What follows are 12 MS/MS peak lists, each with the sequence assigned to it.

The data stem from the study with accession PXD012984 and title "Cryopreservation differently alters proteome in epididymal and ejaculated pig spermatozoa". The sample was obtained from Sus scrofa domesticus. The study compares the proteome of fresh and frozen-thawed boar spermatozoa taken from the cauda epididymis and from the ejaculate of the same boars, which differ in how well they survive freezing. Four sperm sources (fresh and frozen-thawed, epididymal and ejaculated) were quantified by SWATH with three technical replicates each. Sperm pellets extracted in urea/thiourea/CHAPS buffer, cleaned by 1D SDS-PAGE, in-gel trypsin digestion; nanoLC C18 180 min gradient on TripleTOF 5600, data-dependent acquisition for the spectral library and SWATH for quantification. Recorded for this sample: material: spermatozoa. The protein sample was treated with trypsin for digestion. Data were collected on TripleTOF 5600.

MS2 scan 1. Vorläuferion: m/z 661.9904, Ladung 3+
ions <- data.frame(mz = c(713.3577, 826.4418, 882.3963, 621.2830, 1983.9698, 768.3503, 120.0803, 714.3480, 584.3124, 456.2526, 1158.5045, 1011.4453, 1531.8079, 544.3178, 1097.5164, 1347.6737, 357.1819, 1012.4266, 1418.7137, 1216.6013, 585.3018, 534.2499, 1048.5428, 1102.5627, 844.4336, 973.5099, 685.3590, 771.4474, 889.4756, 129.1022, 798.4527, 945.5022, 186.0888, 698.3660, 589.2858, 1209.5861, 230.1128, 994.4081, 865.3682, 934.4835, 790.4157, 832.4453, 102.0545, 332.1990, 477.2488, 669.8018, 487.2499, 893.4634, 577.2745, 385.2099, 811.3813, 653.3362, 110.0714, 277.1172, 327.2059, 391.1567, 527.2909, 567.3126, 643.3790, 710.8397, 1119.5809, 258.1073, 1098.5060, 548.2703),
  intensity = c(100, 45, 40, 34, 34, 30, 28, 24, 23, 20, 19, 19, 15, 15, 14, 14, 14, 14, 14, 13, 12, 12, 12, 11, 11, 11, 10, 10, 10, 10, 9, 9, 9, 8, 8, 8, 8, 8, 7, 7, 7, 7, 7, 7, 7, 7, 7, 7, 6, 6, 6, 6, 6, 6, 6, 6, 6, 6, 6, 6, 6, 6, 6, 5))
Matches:
  RAEVQELFENFSSDGQK, probability 90%
PTMs: none
Calculated monoisotopic mass: 1982.9334 Da
Mass error: +8.1 ppm
Stretches of unproven order: R1-E3, S13-D14, G15-K17
Identified fragments: {"y3+": 332.1990, "y5+": 534.2499, "y6+": 621.2830, "y7+": 768.3503, "y8+": 882.3963, "y9+": 1011.4453, "y10+": 1158.5045, "b3+": 357.1819, "b4+": 456.2526, "b5+": 584.3124, "b6+": 713.3577, "b7+": 826.4418, "b8+": 973.5099, "b8++": 487.2499, "b9+": 1102.5627, "b10+": 1216.6013, "y1-H2O+": 129.1022, "y8-NH3+": 865.3682, "y9-NH3+": 994.4081, "a6+": 685.3590, "internal GQ": 186.0888, "internal QE-CO": 230.1128, "internal QE": 258.1073, "internal FE": 277.1172, "imm. E": 102.0545, "imm. F": 120.0803}

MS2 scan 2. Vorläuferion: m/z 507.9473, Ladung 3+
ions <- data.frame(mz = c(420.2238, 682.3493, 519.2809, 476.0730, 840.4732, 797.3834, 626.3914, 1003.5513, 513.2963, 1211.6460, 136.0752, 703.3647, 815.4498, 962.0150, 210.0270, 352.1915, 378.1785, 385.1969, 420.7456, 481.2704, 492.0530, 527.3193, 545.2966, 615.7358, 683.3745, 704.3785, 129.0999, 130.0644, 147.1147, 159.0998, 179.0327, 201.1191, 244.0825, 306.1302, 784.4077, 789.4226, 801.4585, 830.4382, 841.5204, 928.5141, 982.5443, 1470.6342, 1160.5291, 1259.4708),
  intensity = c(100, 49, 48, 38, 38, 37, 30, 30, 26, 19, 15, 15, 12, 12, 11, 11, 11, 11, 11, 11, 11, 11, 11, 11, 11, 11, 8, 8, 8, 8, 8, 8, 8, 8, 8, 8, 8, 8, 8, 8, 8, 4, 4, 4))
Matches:
  VKEVAVVDYVSSAR, probability 90%
PTMs: none
Calculated monoisotopic mass: 1520.8199 Da
Mass error: +0.1 ppm
Stretches of unproven order: V1-A5, S11-R14
Identified fragments: {"y4+": 420.2238, "y5+": 519.2809, "y6+": 682.3493, "y7+": 797.3834, "b5+": 527.3193, "b6+": 626.3914, "b8+": 840.4732, "b8++": 420.7456, "b9+": 1003.5513, "y13-NH3++": 703.3647, "imm. Y": 136.0752}

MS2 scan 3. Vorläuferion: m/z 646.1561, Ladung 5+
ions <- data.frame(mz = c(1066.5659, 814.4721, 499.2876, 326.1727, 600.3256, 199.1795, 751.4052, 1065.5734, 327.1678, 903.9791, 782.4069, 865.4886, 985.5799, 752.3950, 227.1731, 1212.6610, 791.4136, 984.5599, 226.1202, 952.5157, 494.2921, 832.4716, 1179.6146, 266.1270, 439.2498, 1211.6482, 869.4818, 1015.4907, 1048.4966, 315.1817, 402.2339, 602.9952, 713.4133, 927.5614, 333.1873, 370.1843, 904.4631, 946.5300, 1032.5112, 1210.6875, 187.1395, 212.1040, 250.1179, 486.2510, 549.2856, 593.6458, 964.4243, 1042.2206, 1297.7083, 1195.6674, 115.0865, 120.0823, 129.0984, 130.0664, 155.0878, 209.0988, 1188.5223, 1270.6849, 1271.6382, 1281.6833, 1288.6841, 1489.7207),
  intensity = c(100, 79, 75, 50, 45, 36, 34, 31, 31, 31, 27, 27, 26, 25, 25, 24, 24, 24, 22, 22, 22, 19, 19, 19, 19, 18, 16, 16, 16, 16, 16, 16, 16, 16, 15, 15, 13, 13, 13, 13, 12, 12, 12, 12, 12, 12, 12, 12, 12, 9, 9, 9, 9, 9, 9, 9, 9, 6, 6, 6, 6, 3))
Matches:
  HQPHPLHLHLPNGTPQPLDLGLTITPGPTK, probability 90%
PTMs: none
Calculated monoisotopic mass: 3225.7411 Da
Mass error: +0.9 ppm
Stretches of unproven order: H1-Q2, P3-H9, L10-L18, G27-K30
Identified fragments: {"y4+": 402.2339, "y5+": 499.2876, "y6+": 600.3256, "y7+": 713.4133, "y8+": 814.4721, "y9+": 927.5614, "y10+": 984.5599, "y12+": 1212.6610, "b2+": 266.1270, "b9++": 549.2856, "b19++": 1065.5734, "y12-NH3+": 1195.6674, "internal PLD": 326.1727, "internal TPQ": 327.1678}

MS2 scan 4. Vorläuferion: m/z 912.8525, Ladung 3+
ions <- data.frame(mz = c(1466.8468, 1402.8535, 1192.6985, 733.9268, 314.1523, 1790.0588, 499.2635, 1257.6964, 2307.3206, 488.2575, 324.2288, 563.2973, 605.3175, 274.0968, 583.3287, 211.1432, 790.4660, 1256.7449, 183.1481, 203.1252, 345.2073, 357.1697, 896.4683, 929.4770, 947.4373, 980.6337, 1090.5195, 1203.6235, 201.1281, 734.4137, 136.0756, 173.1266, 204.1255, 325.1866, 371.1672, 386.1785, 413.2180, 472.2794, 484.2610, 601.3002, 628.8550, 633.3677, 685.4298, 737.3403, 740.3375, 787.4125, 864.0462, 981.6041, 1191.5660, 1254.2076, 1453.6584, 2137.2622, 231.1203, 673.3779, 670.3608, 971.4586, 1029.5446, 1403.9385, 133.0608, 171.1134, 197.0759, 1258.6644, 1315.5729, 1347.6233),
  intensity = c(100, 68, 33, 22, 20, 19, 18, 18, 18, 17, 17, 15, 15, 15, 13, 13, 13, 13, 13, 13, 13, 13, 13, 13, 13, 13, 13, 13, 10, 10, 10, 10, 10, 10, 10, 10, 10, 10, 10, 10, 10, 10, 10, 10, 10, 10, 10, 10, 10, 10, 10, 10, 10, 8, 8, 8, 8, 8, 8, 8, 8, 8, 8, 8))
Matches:
  MVTVGIASTSPILPLPDVM(+15.99)LLARPTK, probability 90%
PTMs: oxidation on M19
Calculated monoisotopic mass: 2735.5329 Da
Mass error: +1.0 ppm
Stretches of unproven order: M1-V2, T3-G5, I6-S10, P11-I12, P14-L15, P16-L20, L21-R23, P24-K26
Identified fragments: {"y3+": 345.2073, "y6+": 685.4298, "y11++": 628.8550, "y13+": 1466.8468, "y13++": 733.9268, "y14++": 790.4660, "y16+": 1790.0588, "b2+": 231.1203, "b5+": 488.2575, "y11-CH4SO+": 1192.6985, "b3-H2O+": 314.1523, "b4-H2O+": 413.2180, "b6-H2O+": 583.3287, "b10-H2O+": 929.4770, "a2+": 203.1252, "internal PIL": 324.2288}

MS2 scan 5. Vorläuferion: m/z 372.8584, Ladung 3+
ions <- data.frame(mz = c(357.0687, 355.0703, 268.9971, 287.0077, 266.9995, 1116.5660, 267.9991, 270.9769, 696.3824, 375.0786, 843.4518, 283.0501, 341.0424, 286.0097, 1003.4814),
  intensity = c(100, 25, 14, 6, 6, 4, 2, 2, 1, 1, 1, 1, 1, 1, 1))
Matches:
  LC(+57.02)FGVDLHR, probability 90%
PTMs: carbamidomethylation on C2
Calculated monoisotopic mass: 1115.5546 Da
Mass error: -1.1 ppm
Stretches of unproven order: G4-R9
Identified fragments: {"y6+": 696.3824, "y7+": 843.4518, "y8+": 1003.4814, "p+": 1116.5660}

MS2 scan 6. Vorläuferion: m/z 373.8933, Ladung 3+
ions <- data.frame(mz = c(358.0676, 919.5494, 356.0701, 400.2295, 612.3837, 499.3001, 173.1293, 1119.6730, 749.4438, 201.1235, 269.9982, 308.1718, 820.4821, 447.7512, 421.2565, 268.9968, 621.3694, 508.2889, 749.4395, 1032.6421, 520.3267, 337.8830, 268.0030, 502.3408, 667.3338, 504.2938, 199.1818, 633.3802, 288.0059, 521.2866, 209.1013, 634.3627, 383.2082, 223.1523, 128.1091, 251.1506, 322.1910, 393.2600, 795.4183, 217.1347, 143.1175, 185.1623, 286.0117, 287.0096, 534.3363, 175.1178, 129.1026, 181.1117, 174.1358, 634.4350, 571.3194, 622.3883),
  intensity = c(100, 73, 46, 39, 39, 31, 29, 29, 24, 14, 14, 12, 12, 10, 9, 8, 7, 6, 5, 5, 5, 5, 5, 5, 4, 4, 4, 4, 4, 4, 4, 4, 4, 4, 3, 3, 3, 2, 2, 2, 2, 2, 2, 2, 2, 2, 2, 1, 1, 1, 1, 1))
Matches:
  SLVAHIVPQR, probability 99%
PTMs: none
Calculated monoisotopic mass: 1118.6560 Da
Mass error: +1.8 ppm
Stretches of unproven order: P8-Q9
Identified fragments: {"y1+": 175.1178, "y3+": 400.2295, "y4+": 499.3001, "y5+": 612.3837, "y6+": 749.4438, "y7+": 820.4821, "y8+": 919.5494, "y9+": 1032.6421, "b2+": 201.1235, "b5+": 508.2889, "b6+": 621.3694, "y3-NH3+": 383.2082, "a2+": 173.1293, "p+": 1119.6730, "internal HI": 251.1506, "internal VAH": 308.1718, "internal LVAH": 421.2565}

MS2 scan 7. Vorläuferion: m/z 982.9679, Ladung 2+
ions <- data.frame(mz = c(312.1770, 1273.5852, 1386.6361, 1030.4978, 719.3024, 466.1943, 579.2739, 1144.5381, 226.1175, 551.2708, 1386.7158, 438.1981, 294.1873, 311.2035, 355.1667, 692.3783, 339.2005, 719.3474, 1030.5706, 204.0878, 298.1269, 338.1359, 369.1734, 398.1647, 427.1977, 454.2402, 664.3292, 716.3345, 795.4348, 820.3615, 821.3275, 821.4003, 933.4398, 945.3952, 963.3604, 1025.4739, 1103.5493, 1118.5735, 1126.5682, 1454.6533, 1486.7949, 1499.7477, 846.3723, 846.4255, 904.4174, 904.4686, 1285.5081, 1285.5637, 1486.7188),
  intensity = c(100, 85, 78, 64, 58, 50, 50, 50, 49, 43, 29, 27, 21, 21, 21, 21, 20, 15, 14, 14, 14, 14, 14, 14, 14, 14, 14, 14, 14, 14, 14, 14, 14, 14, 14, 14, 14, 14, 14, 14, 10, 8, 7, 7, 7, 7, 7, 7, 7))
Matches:
  (-17.03)-QEPQILENPLTYEDHR, probability 99%
PTMs: cyclisation to pyroglutamate on the N-terminus
Calculated monoisotopic mass: 1963.9276 Da
Mass error: -3.2 ppm
Stretches of unproven order: Q1-P3, Y12-E13, H15-R16
Identified fragments: {"y2+": 312.1770, "y3+": 427.1977, "y5+": 719.3024, "y6+": 820.3615, "y7+": 933.4398, "y8+": 1030.4978, "y9+": 1144.5381, "y10+": 1273.5852, "y12+": 1499.7477, "b3+": 338.1359, "b4+": 466.1943, "b5+": 579.2739, "b7+": 821.4003, "a4+": 438.1981, "internal PQ": 226.1175, "internal PQI": 339.2005}

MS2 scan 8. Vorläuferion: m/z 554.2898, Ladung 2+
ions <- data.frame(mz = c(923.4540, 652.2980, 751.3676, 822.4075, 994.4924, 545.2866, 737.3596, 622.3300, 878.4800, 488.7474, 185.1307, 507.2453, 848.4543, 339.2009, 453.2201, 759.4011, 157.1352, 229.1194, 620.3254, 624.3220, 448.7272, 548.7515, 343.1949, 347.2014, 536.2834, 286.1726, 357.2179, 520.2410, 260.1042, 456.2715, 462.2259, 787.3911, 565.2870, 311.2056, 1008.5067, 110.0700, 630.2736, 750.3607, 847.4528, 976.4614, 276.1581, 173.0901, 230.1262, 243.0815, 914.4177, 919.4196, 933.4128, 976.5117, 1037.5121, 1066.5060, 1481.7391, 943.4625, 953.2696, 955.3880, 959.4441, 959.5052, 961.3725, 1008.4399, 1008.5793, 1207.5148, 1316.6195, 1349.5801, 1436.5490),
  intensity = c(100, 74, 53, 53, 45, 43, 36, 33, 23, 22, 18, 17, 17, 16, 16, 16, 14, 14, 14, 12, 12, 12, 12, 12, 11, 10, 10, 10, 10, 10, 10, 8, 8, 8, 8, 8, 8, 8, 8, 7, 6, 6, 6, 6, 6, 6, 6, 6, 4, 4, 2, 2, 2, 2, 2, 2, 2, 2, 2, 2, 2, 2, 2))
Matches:
  IATAVSSMAEK, probability 99%
PTMs: none
Calculated monoisotopic mass: 1106.5642 Da
Mass error: +0.8 ppm
Stretches of unproven order: S6-A9, E10-K11
Identified fragments: {"y2+": 276.1581, "y6+": 652.2980, "y7+": 751.3676, "y8+": 822.4075, "y9+": 923.4540, "y9++": 462.2259, "y10+": 994.4924, "b2+": 185.1307, "b3+": 286.1726, "b4+": 357.2179, "y9-H2O++": 453.2201, "y10-H2O+": 976.4614, "y10-H2O++": 488.7474, "b4-H2O+": 339.2009, "b10-H2O+": 943.4625, "a2+": 157.1352, "p-H2O++": 545.2866}

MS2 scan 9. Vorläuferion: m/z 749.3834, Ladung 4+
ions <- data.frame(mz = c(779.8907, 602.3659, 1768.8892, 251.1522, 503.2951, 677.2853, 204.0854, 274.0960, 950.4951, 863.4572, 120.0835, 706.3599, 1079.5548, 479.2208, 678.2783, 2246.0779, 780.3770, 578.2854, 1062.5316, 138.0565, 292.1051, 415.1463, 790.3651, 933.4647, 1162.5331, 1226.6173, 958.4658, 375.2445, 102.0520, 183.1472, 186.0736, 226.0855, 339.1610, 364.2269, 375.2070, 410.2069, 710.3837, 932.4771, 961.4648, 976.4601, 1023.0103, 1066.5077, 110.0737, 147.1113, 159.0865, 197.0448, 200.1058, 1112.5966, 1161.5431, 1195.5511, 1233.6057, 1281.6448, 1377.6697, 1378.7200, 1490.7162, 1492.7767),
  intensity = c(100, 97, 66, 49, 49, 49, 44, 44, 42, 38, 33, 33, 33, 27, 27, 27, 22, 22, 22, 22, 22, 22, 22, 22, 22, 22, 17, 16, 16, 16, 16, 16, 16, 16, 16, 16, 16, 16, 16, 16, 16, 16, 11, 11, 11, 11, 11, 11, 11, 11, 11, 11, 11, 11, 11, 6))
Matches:
  HLLSGEFDQLRDFPIFESNFVQVTR, probability 90%
PTMs: none
Calculated monoisotopic mass: 2993.5036 Da
Mass error: +0.3 ppm
Stretches of unproven order: H1-L2, L3-D12, P14-I15, Q22-R25
Identified fragments: {"y4+": 503.2951, "y5+": 602.3659, "y7+": 863.4572, "y8+": 950.4951, "y9+": 1079.5548, "y10+": 1226.6173, "b2+": 251.1522, "b12++": 706.3599, "b13++": 779.8907, "b15+": 1768.8892, "b17++": 1023.0103, "b18++": 1066.5077, "b19+": 2246.0779, "y8-H2O+": 932.4771, "y8-NH3+": 933.4647, "y9-NH3+": 1062.5316, "imm. H": 110.0737, "imm. F": 120.0835}

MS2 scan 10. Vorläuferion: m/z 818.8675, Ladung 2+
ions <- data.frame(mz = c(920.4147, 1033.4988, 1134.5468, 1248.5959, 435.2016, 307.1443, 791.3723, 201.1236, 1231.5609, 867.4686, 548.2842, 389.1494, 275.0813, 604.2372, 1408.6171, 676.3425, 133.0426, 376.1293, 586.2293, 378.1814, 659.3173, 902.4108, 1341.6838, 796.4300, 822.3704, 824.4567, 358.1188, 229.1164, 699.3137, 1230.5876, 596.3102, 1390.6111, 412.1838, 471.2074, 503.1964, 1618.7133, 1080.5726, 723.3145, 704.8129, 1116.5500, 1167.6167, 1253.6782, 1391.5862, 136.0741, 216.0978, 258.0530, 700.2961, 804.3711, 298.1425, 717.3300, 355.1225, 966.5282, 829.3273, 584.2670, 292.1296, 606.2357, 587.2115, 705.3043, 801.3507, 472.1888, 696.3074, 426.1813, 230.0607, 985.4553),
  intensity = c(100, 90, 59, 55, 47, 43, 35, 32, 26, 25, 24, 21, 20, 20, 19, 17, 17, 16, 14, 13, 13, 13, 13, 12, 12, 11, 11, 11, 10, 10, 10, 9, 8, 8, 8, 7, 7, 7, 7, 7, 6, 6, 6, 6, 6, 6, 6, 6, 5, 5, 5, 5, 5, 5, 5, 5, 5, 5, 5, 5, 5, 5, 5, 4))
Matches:
  DLC(+57.02)NTLEDQLGAC(+57.02)K, probability 99%
PTMs: carbamidomethylation on C3 and carbamidomethylation on C13
Calculated monoisotopic mass: 1635.7233 Da
Mass error: -1.7 ppm
Stretches of unproven order: D1-L2, C13-K14
Identified fragments: {"y2+": 307.1443, "y3+": 378.1814, "y4+": 435.2016, "y5+": 548.2842, "y6+": 676.3425, "y7+": 791.3723, "y8+": 920.4147, "y9+": 1033.4988, "y10+": 1134.5468, "y11+": 1248.5959, "y12+": 1408.6171, "y12++": 704.8129, "b2+": 229.1164, "b3+": 389.1494, "b4+": 503.1964, "b5+": 604.2372, "b6+": 717.3300, "y6-NH3+": 659.3173, "y8-H2O+": 902.4108, "y10-H2O+": 1116.5500, "y11-H2O+": 1230.5876, "y11-NH3+": 1231.5609, "y12-H2O+": 1390.6111, "y12-NH3+": 1391.5862, "y12-NH3++": 696.3074, "b5-H2O+": 586.2293, "b5-NH3+": 587.2115, "b6-H2O+": 699.3137, "b6-NH3+": 700.2961, "a2+": 201.1236, "internal NT": 216.0978, "internal C(+57.02)N": 275.0813, "internal C(+57.02)NT-H2O": 358.1188, "internal C(+57.02)NT": 376.1293, "imm. C(cam)": 133.0426}

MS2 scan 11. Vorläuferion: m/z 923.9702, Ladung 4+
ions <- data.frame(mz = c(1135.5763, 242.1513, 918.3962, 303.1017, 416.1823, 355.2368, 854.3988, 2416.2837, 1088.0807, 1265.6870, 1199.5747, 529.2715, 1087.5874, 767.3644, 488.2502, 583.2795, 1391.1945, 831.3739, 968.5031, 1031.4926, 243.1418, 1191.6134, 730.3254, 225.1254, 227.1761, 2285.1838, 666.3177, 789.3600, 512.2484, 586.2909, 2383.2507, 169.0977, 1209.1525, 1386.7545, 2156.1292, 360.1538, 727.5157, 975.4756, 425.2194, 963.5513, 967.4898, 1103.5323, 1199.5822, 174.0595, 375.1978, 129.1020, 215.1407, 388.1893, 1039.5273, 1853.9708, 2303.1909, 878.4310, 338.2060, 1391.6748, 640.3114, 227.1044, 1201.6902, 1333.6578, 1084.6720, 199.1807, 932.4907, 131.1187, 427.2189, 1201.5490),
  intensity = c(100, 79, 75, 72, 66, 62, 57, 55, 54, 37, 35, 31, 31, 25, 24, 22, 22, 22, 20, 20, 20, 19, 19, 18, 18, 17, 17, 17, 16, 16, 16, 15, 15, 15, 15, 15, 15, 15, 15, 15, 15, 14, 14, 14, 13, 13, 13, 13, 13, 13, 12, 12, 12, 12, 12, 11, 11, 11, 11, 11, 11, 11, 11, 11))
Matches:
  (+42.01)-MELLGSTLTATYAHPRPTPTSLLPAISTM(+15.99)ASSYR, probability 90%
PTMs: acetylation on the N-terminus and oxidation on M29
Calculated monoisotopic mass: 3691.8590 Da
Mass error: -2.0 ppm
Stretches of unproven order: S6-L23, P24-A25, S32-R34
Identified fragments: {"y3+": 425.2194, "y4+": 512.2484, "y5+": 583.2795, "y6+": 730.3254, "y7+": 831.3739, "y8+": 918.3962, "y9+": 1031.4926, "y11+": 1199.5747, "b1+": 174.0595, "b2+": 303.1017, "b3+": 416.1823, "b4+": 529.2715, "b5+": 586.2909, "y8-CH4SO+": 854.3988, "y9-CH4SO+": 967.4898, "y11-CH4SO+": 1135.5763, "b17-H2O++": 932.4907, "a3+": 388.1893}

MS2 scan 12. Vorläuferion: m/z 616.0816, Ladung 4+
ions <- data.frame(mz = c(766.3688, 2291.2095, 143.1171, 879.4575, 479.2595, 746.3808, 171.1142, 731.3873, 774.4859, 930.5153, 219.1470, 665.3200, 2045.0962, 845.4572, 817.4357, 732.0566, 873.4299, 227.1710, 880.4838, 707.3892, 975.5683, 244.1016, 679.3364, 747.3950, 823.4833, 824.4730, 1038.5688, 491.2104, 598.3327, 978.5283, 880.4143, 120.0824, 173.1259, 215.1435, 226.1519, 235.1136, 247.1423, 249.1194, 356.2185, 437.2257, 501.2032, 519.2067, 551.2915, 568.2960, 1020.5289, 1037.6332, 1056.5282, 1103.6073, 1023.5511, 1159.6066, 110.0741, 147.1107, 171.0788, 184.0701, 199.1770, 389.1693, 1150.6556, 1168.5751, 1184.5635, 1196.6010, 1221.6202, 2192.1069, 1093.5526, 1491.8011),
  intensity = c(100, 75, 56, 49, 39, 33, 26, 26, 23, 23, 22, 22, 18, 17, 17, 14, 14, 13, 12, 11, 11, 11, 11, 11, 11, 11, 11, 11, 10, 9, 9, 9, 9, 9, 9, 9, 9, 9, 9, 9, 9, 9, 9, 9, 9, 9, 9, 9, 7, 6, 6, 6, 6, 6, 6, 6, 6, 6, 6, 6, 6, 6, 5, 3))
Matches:
  GIVFEDVRVPKENVLTGEGAGFK, probability 99%
PTMs: none
Calculated monoisotopic mass: 2460.3013 Da
Mass error: -1.6 ppm
Stretches of unproven order: G1-I2, E5-K11, E12-N13, G17-E18, A20-F22
Identified fragments: {"y1+": 147.1107, "y5+": 479.2595, "y7+": 665.3200, "y8+": 766.3688, "y9+": 879.4575, "y10+": 978.5283, "y12+": 1221.6202, "y19+": 2045.0962, "y20+": 2192.1069, "y20+++": 731.3873, "y21+": 2291.2095, "b2+": 171.1142, "b19++": 1020.5289, "a2+": 143.1171, "internal VF-CO": 219.1470, "internal VF": 247.1423, "internal VFED": 491.2104, "imm. F": 120.0824}